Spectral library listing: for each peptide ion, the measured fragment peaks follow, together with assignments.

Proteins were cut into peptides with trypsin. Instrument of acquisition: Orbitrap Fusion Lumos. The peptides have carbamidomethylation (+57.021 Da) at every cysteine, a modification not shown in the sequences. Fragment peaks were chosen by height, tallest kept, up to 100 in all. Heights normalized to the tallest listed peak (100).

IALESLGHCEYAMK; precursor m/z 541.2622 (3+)
102.054	2	imm E
104.052	5	imm M
110.071	6	imm H
110.078	1	?
120.081	8	?
126.054	3	?
129.102	13	y1-H2O
130.086	9	y1-NH3
133.042	2	imm C(cam)
133.061	1	?
136.076	11	imm Y
147.112	14	y1
157.119	2	?
157.133	38	a2
169.111	1	?
173.128	6	int. SL-CO
174.159	4	?
175.119	3	?
185.091	2	?
185.128	28	b2
195.112	2	?
197.129	2	?
199.071	3	int. ES-H2O
201.123	7	int. SL
215.139	7	int. LE-CO
217.082	2	int. ES
230.895	1	?
243.134	8	int. LE
249.160	11	?
254.151	1	?
254.294	2	?
260.144	2	y2-H2O
277.154	3	?
278.153	10	y2
312.155	5	int. LES-H2O
330.166	4	int. LES
349.190	4	y3
366.179	3	?
375.235	3	?
383.191	2	?
398.846	2	?
429.183	2	?
436.264	3	?
442.237	2	?
491.770	2	?
512.253	6	y4
514.243	4	?
603.349	7	?
611.350	23	?
644.771	3	?
663.798	3	?
708.403	58	?
716.430	5	?
718.261	4	?
722.346	3	?
746.365	2	?
756.342	3	?
801.323	14	y6
803.316	4	?
805.454	100	?
831.352	2	?
853.489	16	?
918.379	3	?
938.384	17	y7
995.408	46	y8
1029.405	3	?
1047.420	3	?
1049.418	3	?
1082.604	7	?
1089.474	2	?
1090.455	2	?
1108.486	8	y9
1109.509	3	?
1160.494	9	?
1194.522	20	?
1196.521	25	?
1231.536	4	?
1306.559	18	y11-H2O
1324.567	17	y11
1324.583	3	?
1437.651	30	y12
1508.686	29	y13
Match probability: 0.99

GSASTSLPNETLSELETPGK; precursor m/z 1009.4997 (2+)
129.102	5	y1-H2O
145.060	4	b2
147.113	6	y1
153.065	4	?
159.076	7	int. SA
171.077	12	int. ST-H2O
173.128	3	int. SL-CO
186.123	3	y2-H2O
189.086	4	int. ST
198.087	16	b3-H2O
201.122	3	int. SL
204.134	14	y2
212.103	13	int. PN
214.081	4	?
216.098	4	b3
222.086	4	?
223.107	6	?
224.104	3	?
228.096	5	?
240.097	9	?
240.134	4	?
242.113	4	?
243.133	3	int. EL
244.091	3	int. NE
258.108	12	?
266.148	5	?
267.108	5	?
283.177	6	y3-H2O
284.159	11	y3-NH3
285.119	15	b4-H2O
292.127	5	?
301.187	83	y3
303.130	8	b4
311.135	6	?
341.144	34	int. PNE
353.183	8	?
363.166	14	?
368.156	8	?
371.192	9	?
380.196	10	?
381.176	7	?
384.223	5	y4-H2O
386.166	7	b5-H2O
398.210	9	?
402.234	30	y4
424.176	18	?
436.219	5	?
437.172	13	?
440.208	4	?
442.191	19	int. PNET
450.196	9	?
454.230	5	int. LPNE
455.186	18	?
473.198	8	b6-H2O
513.265	7	y5-H2O
523.244	11	?
527.283	5	?
531.276	7	y5
537.264	14	?
540.277	6	?
542.246	7	?
550.258	16	?
555.277	17	int. PNETL
560.257	5	?
568.272	17	?
586.283	9	b7-H2O
607.274	3	?
624.297	9	?
642.310	10	int. PNETLS
644.360	19	y6
656.323	3	?
673.340	3	?
707.857	3	y13 2+
708.353	5	y13 2+ iso1
735.326	7	?
753.341	11	?
754.329	6	?
756.378	3	y7-NH3
771.350	16	?
773.400	11	y7
842.429	4	y8-H2O
856.436	6	?
860.438	24	y8
866.423	11	?
884.430	14	?
973.516	11	y9
995.466	11	?
1013.477	19	?
1074.570	12	y10
1078.500	6	?
1096.513	20	?
1114.523	24	?
1203.608	7	y11
1317.656	8	y12
1370.693	3	?
1396.692	23	y13-H2O
1414.703	100	y13
1416.699	13	?
1527.778	7	y14
1615.823	4	?
Match probability: 0.99

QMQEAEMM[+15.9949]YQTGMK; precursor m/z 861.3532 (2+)
101.071	52	a1
104.053	18	imm M
116.821	7	?
126.764	7	?
129.066	8	?
129.102	28	y1-H2O
130.086	17	y1-NH3
147.112	44	y1
148.123	11	?
149.276	8	?
162.531	7	?
167.081	69	?
178.214	10	?
184.108	72	?
187.932	9	?
195.076	12	?
201.087	18	int. EA
210.087	18	?
212.103	15	?
213.085	14	?
214.100	40	?
215.085	19	?
228.098	16	?
232.111	45	a2
240.097	18	int. QE-H2O
241.082	32	?
242.094	57	b2-H2O
243.078	48	b2-NH3
244.166	20	?
258.107	53	int. QE
260.106	38	b2
278.153	19	y2
299.170	22	?
309.156	34	?
312.116	17	?
327.165	86	?
329.143	24	int. QEA
335.172	45	y3
353.186	19	?
358.340	10	?
370.153	34	b3-H2O
371.137	100	b3-NH3
375.163	12	?
388.166	18	b3
390.117	17	?
436.221	90	y4
440.182	21	?
440.250	32	?
492.292	14	?
499.199	27	b4-H2O
500.181	49	b4-NH3
546.275	16	y5-H2O
547.253	24	y5-NH3
564.284	20	y5
570.224	12	b5-H2O
571.222	23	b5-NH3
572.202	13	?
584.289	12	?
585.261	10	?
689.417	23	?
699.280	17	b6-H2O
700.263	16	b6-NH3
727.348	64	y6
810.391	44	?
811.837	12	?
820.348	31	?
830.310	12	b7-H2O
835.368	16	?
843.481	44	?
844.465	75	?
852.342	15	precursor-H2O 2+
874.373	26	y7
922.386	21	?
941.414	53	y8-CH4SO
942.436	14	?
978.382	12	?
1005.420	25	y8
1006.438	11	?
1052.467	13	?
1070.450	44	?
1082.407	20	?
1134.453	35	y9
1141.490	62	?
1183.474	59	?
1205.503	29	y10
1206.525	12	?
1225.630	11	?
1270.542	23	y11-CH4SO
1279.409	13	?
1282.539	20	?
1334.553	15	y11
1381.569	17	?
Match probability: 0.95